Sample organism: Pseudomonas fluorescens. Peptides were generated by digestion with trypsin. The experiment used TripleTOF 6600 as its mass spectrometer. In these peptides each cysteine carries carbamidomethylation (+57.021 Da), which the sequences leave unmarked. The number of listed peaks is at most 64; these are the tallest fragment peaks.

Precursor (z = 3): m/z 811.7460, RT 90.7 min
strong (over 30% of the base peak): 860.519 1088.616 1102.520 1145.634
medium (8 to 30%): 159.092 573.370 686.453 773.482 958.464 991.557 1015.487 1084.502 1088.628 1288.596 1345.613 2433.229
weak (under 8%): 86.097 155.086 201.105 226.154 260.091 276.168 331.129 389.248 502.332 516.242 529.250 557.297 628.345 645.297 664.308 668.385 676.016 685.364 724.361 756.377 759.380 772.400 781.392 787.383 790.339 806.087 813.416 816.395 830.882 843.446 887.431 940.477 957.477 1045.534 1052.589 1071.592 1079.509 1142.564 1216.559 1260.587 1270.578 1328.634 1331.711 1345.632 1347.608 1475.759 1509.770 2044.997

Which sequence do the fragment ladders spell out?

The precursor ion at m/z 811.7460 carries charge 3+, so its neutral mass is 2432.216 Da.

With water plus a proton (19.018) as the starting point, the y ladder from the C-terminus reads:
y2 276.168: +257.150 = a gap that fits E + K, or R + T (order open)
y3 389.248: +113.080 = L/I
y4 502.332: +113.084 = L/I
y5 573.370: +71.038 = A
y6 686.453: +113.083 = L/I
y7 773.482: +87.029 = S
y8 860.519: +87.037 = S
y9 991.557: +131.038 = M
y10 1088.616: +97.059 = P
y11 1145.634: +57.018 = G
y12 1331.711: +186.077 = W
y14 1475.759: +144.048 = a gap that fits G + S (order open)
MH+ - last y ion: 957.46 = an unread stretch

b ladder (N-terminus first), start = proton (1.007):
b(n) 260.091: +259.084 = a gap that fits C(+57.02) + V, or M + Q (order open)
b(n) 331.129: +71.038 = A
b(n) 816.395: +485.266 = an unread stretch
b(n) 887.431: +71.036 = A
b(n) 958.464: +71.033 = A
b(n) 1015.487: +57.023 = G
b(n) 1102.520: +87.033 = S
b(n) 1288.596: +186.076 = W
b(n) 1345.613: +57.017 = G

Putting the steps together: [259.084 Da]A[485.266 Da]AAGSWGPMSSLALL[257.150 Da]. This is not a full sequence. Leu and Ile weigh the same, so both are written L.

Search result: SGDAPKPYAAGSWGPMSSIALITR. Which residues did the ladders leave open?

259.084: SGD, 259.080 by calculation
485.266: PKPY, 485.264 by calculation
257.150: TR, 257.149 by calculation
The peptide's calculated mass is 2432.216 Da.

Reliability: very high, 99%
Fragment ions: y2 276.17, y3 389.25, y4 502.33, y5 573.37, y6 686.45, y7 773.48, y8 860.52, y9 991.56, y10 1088.62, y11 1145.63, y12 1331.71, y14 1475.76, b3 260.09, b4 331.13, b8 816.40, b9 887.43, b10 958.46, b11 1015.49, b12 1102.52, b13 1288.60, b14 1345.61, b17++ 830.88, b21 2045.00, y10-NH3 1071.59, b12-H2O 1084.50, b13-H2O 1270.58, b14-H2O++ 664.31, p 2433.23, int PK 226.15, int PKPYAA 628.35, imm. L/I 86.10, imm. W 159.09